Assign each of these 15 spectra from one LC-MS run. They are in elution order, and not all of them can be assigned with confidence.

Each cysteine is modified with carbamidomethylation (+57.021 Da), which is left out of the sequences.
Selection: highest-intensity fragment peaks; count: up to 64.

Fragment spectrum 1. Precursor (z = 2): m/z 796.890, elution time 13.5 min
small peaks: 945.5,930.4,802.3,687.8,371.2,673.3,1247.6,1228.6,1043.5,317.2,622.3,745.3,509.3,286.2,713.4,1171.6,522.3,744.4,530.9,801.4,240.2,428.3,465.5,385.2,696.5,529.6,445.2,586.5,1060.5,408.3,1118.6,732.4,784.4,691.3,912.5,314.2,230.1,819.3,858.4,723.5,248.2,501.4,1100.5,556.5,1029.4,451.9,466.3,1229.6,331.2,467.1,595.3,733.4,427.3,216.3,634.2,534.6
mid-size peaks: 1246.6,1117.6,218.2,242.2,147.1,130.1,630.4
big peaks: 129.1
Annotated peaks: y1+ (147.1); y2+ (248.2); y3+ (408.3); y4+ (509.3); y5+ (622.3); b2+ (216.3); b3+ (331.2); b7+ (732.4); y1-H2O+ (129.1); y2-H2O+ (230.1); b3-NH3+ (314.2); b5-H2O+ (501.4)
Interpretation: SKDSTVNHTLTCTK as its M+1 isotope
Assignment confidence: 0.90
PTMs: only the fixed ones
Molecular formula: C64H110N20O25S
Theoretical neutral mass: 1590.7672 Da
Bonds covered: 8 of 13
Protein match: Isoform 2 of Galectin-8 (LGALS8, O00214-2)
Species: Homo sapiens
Neutral mass: 1591.765 Da (M+1 peak)

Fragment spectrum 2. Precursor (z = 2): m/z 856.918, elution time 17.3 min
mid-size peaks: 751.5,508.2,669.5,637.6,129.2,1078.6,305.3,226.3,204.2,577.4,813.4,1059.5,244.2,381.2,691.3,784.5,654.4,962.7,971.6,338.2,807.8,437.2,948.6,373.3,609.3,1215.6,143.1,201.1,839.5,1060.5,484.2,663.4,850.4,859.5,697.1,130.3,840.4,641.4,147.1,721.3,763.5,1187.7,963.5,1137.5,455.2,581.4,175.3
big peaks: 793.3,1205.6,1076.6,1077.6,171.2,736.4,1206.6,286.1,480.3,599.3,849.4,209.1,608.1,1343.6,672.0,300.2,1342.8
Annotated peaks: no assignments
Interpretation: none found
Neutral mass: 1711.821 Da

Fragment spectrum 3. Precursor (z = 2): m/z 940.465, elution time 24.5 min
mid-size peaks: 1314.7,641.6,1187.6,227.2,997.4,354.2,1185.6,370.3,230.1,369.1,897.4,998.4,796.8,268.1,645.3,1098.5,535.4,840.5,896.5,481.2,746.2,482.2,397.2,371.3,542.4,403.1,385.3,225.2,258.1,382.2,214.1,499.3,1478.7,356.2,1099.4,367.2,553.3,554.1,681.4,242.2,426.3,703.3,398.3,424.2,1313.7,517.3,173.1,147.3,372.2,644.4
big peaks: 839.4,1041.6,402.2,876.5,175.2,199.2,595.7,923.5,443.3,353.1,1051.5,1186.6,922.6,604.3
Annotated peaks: y1+ (175.2); y3+ (402.2); y4+ (517.3); y5+ (645.3); y7+ (839.4); y9+ (1051.5); y10++ (604.3); b2+ (227.2); b3+ (356.2); b9+ (1041.6); b10+ (1098.5); b13+ (1478.7); y3-NH3+ (385.3); y4-H2O+ (499.3); a2+ (199.2); y3+ isotope (403.1); y7+ isotope (840.5); b10+ isotope (1099.4)
Interpretation: LLETTDRPDGHQN[Deamidated]NLR
Assignment confidence: 0.98
PTMs: deamidation on N13
Molecular formula: C77H126N26O29
Theoretical neutral mass: 1878.9184 Da
Bonds covered: 10 of 15
Protein match: Importin subunit beta-1 (KPNB1, Q14974)
Species: Homo sapiens
Neutral mass: 1878.915 Da

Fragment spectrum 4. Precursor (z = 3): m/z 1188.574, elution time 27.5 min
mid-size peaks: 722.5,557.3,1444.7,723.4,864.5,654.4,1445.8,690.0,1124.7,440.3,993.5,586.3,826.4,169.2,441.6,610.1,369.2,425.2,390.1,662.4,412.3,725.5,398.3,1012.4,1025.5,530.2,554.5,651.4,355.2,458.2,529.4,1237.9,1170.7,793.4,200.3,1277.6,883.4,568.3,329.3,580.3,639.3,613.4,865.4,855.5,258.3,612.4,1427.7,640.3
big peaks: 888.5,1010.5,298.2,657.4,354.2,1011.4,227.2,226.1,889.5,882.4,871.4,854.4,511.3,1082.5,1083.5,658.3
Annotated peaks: y3+ (390.1); y6+ (662.4); y8+ (888.5); y9+ (1025.5); y10+ (1082.5); y14+ (1444.7); y17++ (871.4); b5+ (586.3); b6+ (657.4); b6++ (329.3); b8+ (882.4); b9+ (1010.5); b10++ (554.5); b12++ (654.4); b13++ (690.0); b14++ (725.5); y2-H2O+ (258.3); y14-NH3+ (1427.7); b4-NH3+ (440.3); b5-H2O+ (568.3); b6-H2O+ (639.3); b8-H2O+ (864.5); b9-NH3+ or y30+++ (993.5); b6+ isotope (658.3); b8-H2O+ isotope (865.4); b8+ isotope (883.4); y8+ isotope (889.5); b9+ isotope (1011.4); y14+ isotope (1445.8)
Interpretation: KAQEEAPQQPEAAAAVTTPVTPAGHGHPEANSNEK as its M+1 isotope
Assignment confidence: 0.98
PTMs: none
Molecular formula: C150H236N46O55
Theoretical neutral mass: 3561.7084 Da
Bonds covered: 15 of 34
Protein match: Band 4.1-like protein 1 (EPB41L1, Q9H4G0)
Species: Homo sapiens
Neutral mass: 3562.700 Da (M+1 peak)

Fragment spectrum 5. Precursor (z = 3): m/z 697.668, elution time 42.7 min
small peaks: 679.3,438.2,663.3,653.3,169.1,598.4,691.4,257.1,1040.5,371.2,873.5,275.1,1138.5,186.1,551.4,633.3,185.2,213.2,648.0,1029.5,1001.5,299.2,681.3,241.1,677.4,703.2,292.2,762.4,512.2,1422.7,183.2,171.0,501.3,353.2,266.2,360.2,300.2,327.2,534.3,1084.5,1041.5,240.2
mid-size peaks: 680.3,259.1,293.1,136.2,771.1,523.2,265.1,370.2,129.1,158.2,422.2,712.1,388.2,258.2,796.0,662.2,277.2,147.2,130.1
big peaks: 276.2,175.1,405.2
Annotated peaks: y1+ (147.2); y2+ (275.1); y3+ (438.2); y4+ (551.4); y4++ (276.2); y8+ (1084.5); y9+++ (405.2); y11+ (1422.7); y11++ (712.1); y13++ (796.0); b2+ (171.0); b3+ (299.2); b5+ (501.3); b14++ (771.1); y1-H2O+ (129.1); y2-H2O+ (257.1); y2-NH3+ (258.2); y4-NH3+ (534.3); Y immonium (136.2)
Interpretation: LGQSDPAPLQHQMDIYQK plus a sodium ion in place of a proton (+21.982 Da), site not determined
Assignment confidence: 0.90
Protein match: Transketolase (TKT, P29401)
Species: Homo sapiens
Neutral mass: 2089.982 Da

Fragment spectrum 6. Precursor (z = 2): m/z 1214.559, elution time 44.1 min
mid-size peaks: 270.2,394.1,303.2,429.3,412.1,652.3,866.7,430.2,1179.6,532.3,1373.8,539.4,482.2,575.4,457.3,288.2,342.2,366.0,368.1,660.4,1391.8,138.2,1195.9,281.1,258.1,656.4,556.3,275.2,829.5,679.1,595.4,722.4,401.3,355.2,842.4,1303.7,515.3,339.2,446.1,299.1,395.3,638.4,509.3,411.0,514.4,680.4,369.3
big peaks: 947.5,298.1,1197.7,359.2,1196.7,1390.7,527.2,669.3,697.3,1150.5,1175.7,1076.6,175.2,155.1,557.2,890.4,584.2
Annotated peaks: y1+ (175.2); y2+ (288.2); y3+ (359.2); y5+ (575.4); y6+ (722.4); y8+ (890.4); y9+ (947.5); y10+ (1076.6); y11+ (1175.7); y12+ (1303.7); y12++ (652.3); y13+ (1390.7); y16++ (866.7); b2+ (298.1); b3+ (412.1); b4+ (527.2); b5+ (584.2); b6+ (697.3); y3-NH3+ (342.2); y4-NH3+ (457.3); y13-NH3+ (1373.8); b2-NH3+ (281.1); b3-H2O+ (394.1); b4-H2O+ (509.3); b6-NH3+ (680.4); a5+ (556.3); a2+ or y2-H2O+ (270.2); y13+ isotope (1391.8)
Interpretation: HCNN[Deamidated]GIPEDSKVEGPAFTDAIR
Assignment confidence: 0.98
PTMs: deamidation on N4
Molecular formula: C102H158N30O37S
Theoretical neutral mass: 2427.1125 Da
Bonds covered: 16 of 21
Protein match: Protein Niban 2 (NIBAN2, Q96TA1)
Species: Homo sapiens
Neutral mass: 2427.103 Da

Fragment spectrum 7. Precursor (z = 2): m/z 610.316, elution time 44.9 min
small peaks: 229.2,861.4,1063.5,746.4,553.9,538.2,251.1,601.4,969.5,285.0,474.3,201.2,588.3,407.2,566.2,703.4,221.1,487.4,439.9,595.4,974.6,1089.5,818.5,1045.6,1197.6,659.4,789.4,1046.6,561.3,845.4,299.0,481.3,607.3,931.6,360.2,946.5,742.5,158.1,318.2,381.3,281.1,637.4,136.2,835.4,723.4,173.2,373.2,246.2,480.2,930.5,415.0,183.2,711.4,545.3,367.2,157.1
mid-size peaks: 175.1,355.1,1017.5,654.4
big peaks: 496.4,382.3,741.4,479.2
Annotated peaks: y1+ (175.1); y2+ (246.2); y6+ (654.4); y7+ (741.4); y9+ (969.5); y10++ (553.9); b2+ (251.1); b4+ (479.2); b5+ (566.2); b9+ (974.6); b10+ (1045.6); y1-H2O+ (157.1); y1-NH3+ (158.1); y2-NH3+ (229.2); y6-NH3+ (637.4); y7-H2O+ (723.4); y10-NH3+ (1089.5); a5+ (538.2); a8+ (845.4); a9+ (946.5); a10+ (1017.5); prec-H2O++ (601.4); b4+ isotope (480.2)
Interpretation: LDIDSPPITAR + a sodium ion in place of a proton (+21.982 Da) (site open)
Assignment confidence: 0.90
Protein match: Pyruvate kinase PKM (PKM, P14618)
Species: Homo sapiens
Neutral mass: 1218.617 Da

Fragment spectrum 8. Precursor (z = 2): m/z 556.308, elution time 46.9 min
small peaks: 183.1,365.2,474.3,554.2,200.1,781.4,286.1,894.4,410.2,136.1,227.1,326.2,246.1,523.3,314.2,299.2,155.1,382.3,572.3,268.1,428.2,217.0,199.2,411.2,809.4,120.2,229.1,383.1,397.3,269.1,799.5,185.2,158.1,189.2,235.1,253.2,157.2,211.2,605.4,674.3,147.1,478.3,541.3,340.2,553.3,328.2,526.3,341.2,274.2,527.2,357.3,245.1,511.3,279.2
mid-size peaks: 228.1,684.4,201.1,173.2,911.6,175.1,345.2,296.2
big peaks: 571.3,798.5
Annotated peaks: y1+ (175.1); y2+ (246.1); y3+ (345.2); y4+ (474.3); y5+ (571.3); y6+ (684.4); y7+ (798.5); y8+ (911.6); b2+ (201.1); b3+ (314.2); b4+ (428.2); b5+ (541.3); y1-H2O+ (157.2); y1-NH3+ (158.1); y2-H2O+ (228.1); y3-NH3+ (328.2); y5-H2O+ (553.3); y7-NH3+ (781.4); b2-H2O+ (183.1); b3-H2O+ (296.2); b4-H2O+ (410.2); b5-H2O+ (523.3); a2+ (173.2); y5+ isotope (572.3); y7+ isotope (799.5)
Interpretation: EALNLPEVAR
Assignment confidence: 0.99
PTMs: none
Molecular formula: C48H82N14O16
Theoretical neutral mass: 1110.6033 Da
Bonds covered: 8 of 9
Protein match: UDP-glucose 6-dehydrogenase (UGDH, O60701)
Species: Homo sapiens
Neutral mass: 1110.601 Da

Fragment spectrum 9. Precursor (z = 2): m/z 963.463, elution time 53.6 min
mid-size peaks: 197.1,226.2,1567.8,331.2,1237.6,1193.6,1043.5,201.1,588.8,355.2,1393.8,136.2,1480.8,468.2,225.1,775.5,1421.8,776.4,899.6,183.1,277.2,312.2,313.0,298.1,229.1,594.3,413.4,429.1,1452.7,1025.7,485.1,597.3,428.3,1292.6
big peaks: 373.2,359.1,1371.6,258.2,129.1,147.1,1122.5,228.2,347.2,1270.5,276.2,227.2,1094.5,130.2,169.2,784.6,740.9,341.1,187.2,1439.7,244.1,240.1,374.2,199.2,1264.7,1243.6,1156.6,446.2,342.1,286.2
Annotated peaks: y1+ (147.1); y2+ (276.2); y3+ (347.2); y4+ (446.2); y5+ (597.3); y9+ (1043.5); y10+ (1156.6); y11+ (1270.5); y12+ (1371.6); y14+ (1567.8); y14++ (784.6); y16++ (899.6); b2+ (244.1); b3+ (359.1); b13+ (1480.8); b13++ (740.9); y1-H2O+ (129.1); y4-NH3+ (429.1); y14-H2O++ (775.5); b2-H2O+ (226.2); b2-NH3+ (227.2); b3-H2O+ (341.1); a3+ (331.2); y4-H2O+ or a4+ (428.3); y13-H2O+ or a13+ (1452.7)
Interpretation: KDDPVTNLNNAFEVAEK + a sodium ion in place of a proton (+21.982 Da) (site open)
Assignment confidence: 0.90
Protein match: Alpha-actinin-4 (ACTN4, O43707)
Species: Homo sapiens
Neutral mass: 1924.911 Da

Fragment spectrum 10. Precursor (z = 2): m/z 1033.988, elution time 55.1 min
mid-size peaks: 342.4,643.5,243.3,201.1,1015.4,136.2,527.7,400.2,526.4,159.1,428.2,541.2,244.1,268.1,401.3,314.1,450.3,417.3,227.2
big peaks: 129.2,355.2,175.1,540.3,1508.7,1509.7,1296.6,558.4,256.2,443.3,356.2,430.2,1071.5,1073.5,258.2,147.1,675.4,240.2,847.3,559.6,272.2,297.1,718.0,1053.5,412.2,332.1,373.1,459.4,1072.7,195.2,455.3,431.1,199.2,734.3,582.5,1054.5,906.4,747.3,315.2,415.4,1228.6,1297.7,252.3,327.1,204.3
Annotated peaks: y1+ (175.1); y3+ (417.3); y5+ (734.3); y7+ (906.4); y8+ (1053.5); y8++ (527.7); y10+ (1296.6); y12+ (1508.7); b3+ (315.2); b4+ (443.3); b5+ (558.4); y3-NH3+ (400.2); b3-H2O+ (297.1); b5-H2O+ (540.3); W immonium (159.1); y10+ isotope (1297.7); y12+ isotope (1509.7)
Interpretation: KGEKDPDNEFATMWIER as its M+1 isotope
Assignment confidence: 0.99
PTMs: none
Molecular formula: C90H136N24O30S
Theoretical neutral mass: 2064.9575 Da
Bonds covered: 9 of 16
Protein match: Dedicator of cytokinesis protein 5 (DOCK5, Q9H7D0)
Species: Homo sapiens
Neutral mass: 2065.961 Da (M+1 peak)

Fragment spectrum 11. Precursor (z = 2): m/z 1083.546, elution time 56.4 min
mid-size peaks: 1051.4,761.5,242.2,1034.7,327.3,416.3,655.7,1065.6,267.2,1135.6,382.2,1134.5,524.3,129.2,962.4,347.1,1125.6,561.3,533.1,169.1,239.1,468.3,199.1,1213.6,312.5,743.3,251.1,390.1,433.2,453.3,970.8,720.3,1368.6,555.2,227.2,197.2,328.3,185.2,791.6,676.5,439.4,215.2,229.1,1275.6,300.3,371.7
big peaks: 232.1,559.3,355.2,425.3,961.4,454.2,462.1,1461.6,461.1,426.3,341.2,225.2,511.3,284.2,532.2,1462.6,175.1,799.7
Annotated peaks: y1+ (175.1); y2+ (232.1); y3+ (347.1); y5+ (559.3); y9+ (961.4); y12+ (1275.6); y14+ (1461.6); y15++ (799.7); b3+ (284.2); b4+ (355.2); b5+ (454.2); b8+ (761.5); b3-NH3+ (267.2); a4+ (327.3); a7+ (676.5); y7-H2O+ or b8-H2O+ (743.3); y9+ isotope (962.4); y14+ isotope (1462.6)
Interpretation: LGIAVIHGEAQDAESDLVDGR as its M+1 isotope
Assignment confidence: 0.99
PTMs: none
Molecular formula: C91H149N27O34
Theoretical neutral mass: 2164.0760 Da
Bonds covered: 12 of 20
Protein match: Phosphoribosyl pyrophosphate synthase-associated protein 2 (PRPSAP2, O60256)
Species: Homo sapiens
Neutral mass: 2165.077 Da (M+1 peak)

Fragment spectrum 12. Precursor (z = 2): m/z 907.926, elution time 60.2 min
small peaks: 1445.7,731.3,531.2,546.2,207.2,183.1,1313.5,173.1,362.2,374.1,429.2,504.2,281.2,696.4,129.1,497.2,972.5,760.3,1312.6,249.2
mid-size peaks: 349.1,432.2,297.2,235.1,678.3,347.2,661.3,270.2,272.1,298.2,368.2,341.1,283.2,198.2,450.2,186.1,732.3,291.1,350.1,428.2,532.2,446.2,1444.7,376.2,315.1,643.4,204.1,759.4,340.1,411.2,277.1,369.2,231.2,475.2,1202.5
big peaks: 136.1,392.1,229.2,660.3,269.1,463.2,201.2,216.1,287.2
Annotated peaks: no assignments
Interpretation: no reliable match
Neutral mass: 1813.837 Da

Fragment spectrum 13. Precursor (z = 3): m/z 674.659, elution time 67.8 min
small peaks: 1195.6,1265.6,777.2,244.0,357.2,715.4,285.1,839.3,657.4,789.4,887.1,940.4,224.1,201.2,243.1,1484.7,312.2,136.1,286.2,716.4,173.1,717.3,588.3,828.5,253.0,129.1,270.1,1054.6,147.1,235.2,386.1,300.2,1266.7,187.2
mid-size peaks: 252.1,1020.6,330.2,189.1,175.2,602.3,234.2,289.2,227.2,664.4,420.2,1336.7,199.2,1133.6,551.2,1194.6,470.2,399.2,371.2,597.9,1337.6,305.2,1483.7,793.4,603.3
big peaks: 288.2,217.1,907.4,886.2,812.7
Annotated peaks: y1+ (175.2); y2+ (288.2); y5+ (602.3); y6+ (715.4); y7+ (828.5); y9+ (1054.6); y13++ (777.2); y14++ (812.7); y15++ (886.2); b3+ (252.1); b4+ (399.2); b5+ (470.2); b8+ (839.3); b8++ (420.2); b11+ (1194.6); b11++ (597.9); y2-H2O+ (270.1); y3-NH3+ (386.1); b3-H2O+ (234.2); a3+ (224.1); a4+ (371.2); b11+ isotope (1195.6)
Interpretation: GGHFAAFEEPELLAQDIR, carrying a sodium ion in place of a proton (+21.982 Da) at an undetermined site
Assignment confidence: 0.90
Protein match: Epoxide hydrolase 1 (EPHX1, P07099)
Species: Homo sapiens
Neutral mass: 2020.955 Da

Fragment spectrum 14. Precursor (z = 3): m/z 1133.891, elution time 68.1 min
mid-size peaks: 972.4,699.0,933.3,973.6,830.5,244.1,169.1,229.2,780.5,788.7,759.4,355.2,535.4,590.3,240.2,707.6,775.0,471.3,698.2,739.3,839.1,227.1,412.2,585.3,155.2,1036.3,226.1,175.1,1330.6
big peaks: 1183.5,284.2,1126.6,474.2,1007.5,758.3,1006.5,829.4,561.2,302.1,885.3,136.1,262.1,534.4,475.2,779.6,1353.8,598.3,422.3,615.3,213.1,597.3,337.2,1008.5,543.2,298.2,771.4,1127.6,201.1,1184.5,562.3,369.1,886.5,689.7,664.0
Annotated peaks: y1+ (175.1); y6+ (590.3); y8+ (758.3); y9+ (829.4); y12+ (1126.6); y13+ (1183.5); y15+ (1353.8); y30+++ (1007.5); b5+ (615.3); b11++ (664.0); b12++ (707.6); b13++ (788.7); b20+++ (739.3); b5-H2O+ (597.3); b5-NH3+ (598.3); Y immonium (136.1); y8+ isotope (759.4); y9+ isotope (830.5); y12+ isotope (1127.6); y13+ isotope (1184.5)
Interpretation: QHLHVPEQDIESYVLAADGLGPAEAPAAEASGR as its M+1 isotope
Assignment confidence: 0.90
PTMs: none
Molecular formula: C147H228N42O51
Theoretical neutral mass: 3397.6539 Da
Bonds covered: 12 of 32
Protein match: Ras-responsive element-binding protein 1 (RREB1, Q92766)
Species: Homo sapiens
Neutral mass: 3398.651 Da (M+1 peak)

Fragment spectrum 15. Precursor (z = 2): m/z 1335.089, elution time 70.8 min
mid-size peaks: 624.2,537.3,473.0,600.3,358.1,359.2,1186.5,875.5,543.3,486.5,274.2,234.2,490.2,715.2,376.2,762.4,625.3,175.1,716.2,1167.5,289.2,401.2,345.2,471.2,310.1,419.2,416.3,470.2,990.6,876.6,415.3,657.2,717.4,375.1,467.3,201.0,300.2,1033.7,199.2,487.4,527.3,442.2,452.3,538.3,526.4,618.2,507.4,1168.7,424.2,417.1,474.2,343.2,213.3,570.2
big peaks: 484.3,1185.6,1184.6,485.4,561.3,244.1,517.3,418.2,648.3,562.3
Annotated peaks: y2+ (234.2); y5+ (561.3); y6+ (648.3); y7+ (762.4); y8+ (875.5); y9+ (990.6); y11+ (1184.6); b3+ (244.1); b6+ (618.2); y3-H2O+ (345.2); y5-H2O+ (543.3); y11-NH3+ (1167.5); b5-NH3+ (470.2); b6-H2O+ (600.3); b7-H2O+ (715.2); y8+ isotope (876.6); y11-NH3+ isotope (1168.7)
Interpretation: SGVDQMDLFGDMSTPPDLNSPTESK as its M+1 isotope
Assignment confidence: 0.90
PTMs: none
Molecular formula: C111H174N28O44S2
Theoretical neutral mass: 2667.1680 Da
Bonds covered: 9 of 24
Protein match: Disabled homolog 2 (DAB2, P98082)
Species: Homo sapiens
Neutral mass: 2668.163 Da (M+1 peak)

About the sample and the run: The sample under study is from Homo sapiens. Experimental condition: run type: fraction series; strain: HCCLM3; material: cultured cells; health: hepatocellular carcinoma; medium: DMEM with 10% fetal bovine serum; extract: whole-cell lysate tryptic peptides, high-pH reversed-phase fractionated; fraction: 3. The proteins had been digested by trypsin. MS/MS on Q Exactive HF, fragmentation by HCD. The fragment scans are low resolution (about ±0.5 m/z).